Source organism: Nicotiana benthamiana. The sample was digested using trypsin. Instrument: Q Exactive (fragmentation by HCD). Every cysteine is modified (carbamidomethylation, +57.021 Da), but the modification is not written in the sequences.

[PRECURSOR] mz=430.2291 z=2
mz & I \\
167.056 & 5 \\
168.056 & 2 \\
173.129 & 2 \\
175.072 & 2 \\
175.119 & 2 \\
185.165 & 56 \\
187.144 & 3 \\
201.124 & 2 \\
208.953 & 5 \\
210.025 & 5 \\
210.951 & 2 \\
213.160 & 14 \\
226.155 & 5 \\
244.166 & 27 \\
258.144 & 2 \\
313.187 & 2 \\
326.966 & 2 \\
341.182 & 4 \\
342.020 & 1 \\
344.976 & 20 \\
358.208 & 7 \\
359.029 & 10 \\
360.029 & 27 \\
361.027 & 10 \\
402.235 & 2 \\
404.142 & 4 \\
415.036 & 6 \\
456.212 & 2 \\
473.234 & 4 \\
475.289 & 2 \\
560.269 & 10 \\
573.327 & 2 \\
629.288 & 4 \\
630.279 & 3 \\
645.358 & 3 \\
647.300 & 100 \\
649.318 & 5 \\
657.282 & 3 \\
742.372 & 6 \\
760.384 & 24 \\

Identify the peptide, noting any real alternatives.
VLSSDNPK
Match confidence: 99%

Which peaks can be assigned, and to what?
y6+	647.30
a2+	185.17
y2+	244.17
y7+	760.38
b2+	213.16
y5+	560.27
y3+	358.21
y7-H2O+	742.37
y2-H2O+	226.16
y6-H2O+	629.29
int. SSDN	404.14
y3-NH3+	341.18
y4+	473.23
y6-NH3+	630.28
int. LS	201.12
y4-NH3+	456.21
int. LS-CO	173.13
int. SS	175.07

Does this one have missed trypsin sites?
There are none.

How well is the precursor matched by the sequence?
m/z calculated: 430.2296. Resulting error: -1.2 ppm.